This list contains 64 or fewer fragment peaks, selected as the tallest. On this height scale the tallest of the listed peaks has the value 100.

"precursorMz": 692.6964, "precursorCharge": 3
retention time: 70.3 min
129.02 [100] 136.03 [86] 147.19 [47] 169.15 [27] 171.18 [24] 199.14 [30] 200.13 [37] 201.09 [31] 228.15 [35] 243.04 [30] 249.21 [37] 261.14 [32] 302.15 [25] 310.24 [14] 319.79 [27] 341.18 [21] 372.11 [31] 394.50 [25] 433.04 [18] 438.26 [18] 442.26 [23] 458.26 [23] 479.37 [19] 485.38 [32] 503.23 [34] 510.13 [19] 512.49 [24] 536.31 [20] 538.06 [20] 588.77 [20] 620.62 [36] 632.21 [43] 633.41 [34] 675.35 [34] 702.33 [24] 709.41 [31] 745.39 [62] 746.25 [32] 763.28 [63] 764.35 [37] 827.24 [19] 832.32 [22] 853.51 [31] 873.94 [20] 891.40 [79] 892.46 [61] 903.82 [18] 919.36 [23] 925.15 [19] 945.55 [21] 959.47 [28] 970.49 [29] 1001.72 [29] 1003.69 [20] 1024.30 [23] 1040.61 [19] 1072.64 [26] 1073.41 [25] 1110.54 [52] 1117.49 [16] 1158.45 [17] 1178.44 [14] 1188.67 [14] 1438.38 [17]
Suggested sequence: NRLTYDQINNVIEELNK (prob. 0.99)
Chemical formula: C89H146N26O31 | Monoisotopic mass: 2075.0647 Da | Explained intensity: 35% | Bond coverage: 10 of 16 | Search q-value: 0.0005 | Neutral mass: 2075.067 Da
Marked peaks:
129.02 [100] [y1-H2O] 136.03 [86] [imm Y] 147.19 [47] [y1] 169.15 [27] [?] 171.18 [24] [?] 199.14 [30] [?] 200.13 [37] [?] 201.09 [31] [?] 228.15 [35] [?] 243.04 [30] [?] 249.21 [37] [?] 261.14 [32] [y2] 302.15 [25] [?] 310.24 [14] [?] 319.79 [27] [?] 341.18 [21] [?] 372.11 [31] [?] 394.50 [25] [?] 433.04 [18] [?] 438.26 [18] [?] 442.26 [23] [?] 458.26 [23] [?] 479.37 [19] [?] 485.38 [32] [b4] 503.23 [34] [y4] 510.13 [19] [?] 512.49 [24] [?] 536.31 [20] [?] 538.06 [20] [?] 588.77 [20] [?] 620.62 [36] [?] 632.21 [43] [y5] 633.41 [34] [?] 675.35 [34] [?] 702.33 [24] [?] 709.41 [31] [?] 745.39 [62] [y6] 746.25 [32] [y6 iso1] 763.28 [63] [b6] 764.35 [37] [b6 iso1] 827.24 [19] [?] 832.32 [22] [?] 853.51 [31] [?] 873.94 [20] [?] 891.40 [79] [b7] 892.46 [61] [?] 903.82 [18] [y15++] 919.36 [23] [?] 925.15 [19] [?] 945.55 [21] [?] 959.47 [28] [?] 970.49 [29] [?] 1001.72 [29] [?] 1003.69 [20] [?] 1024.30 [23] [?] 1040.61 [19] [?] 1072.64 [26] [y9] 1073.41 [25] [?] 1110.54 [52] [?] 1117.49 [16] [?] 1158.45 [17] [?] 1178.44 [14] [?] 1188.67 [14] [?] 1438.38 [17] [?]

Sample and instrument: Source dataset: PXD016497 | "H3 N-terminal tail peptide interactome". Biological source: Xenopus laevis. Sample conditions: material: egg extract; extract: biotinylated H3.3 N-terminal tail peptide pull-down, streptavidin beads. The peptides come from proteins digested with trypsin. These are HCD spectra acquired on Orbitrap Fusion. MS2 resolution: low (0.5 m/z tolerance).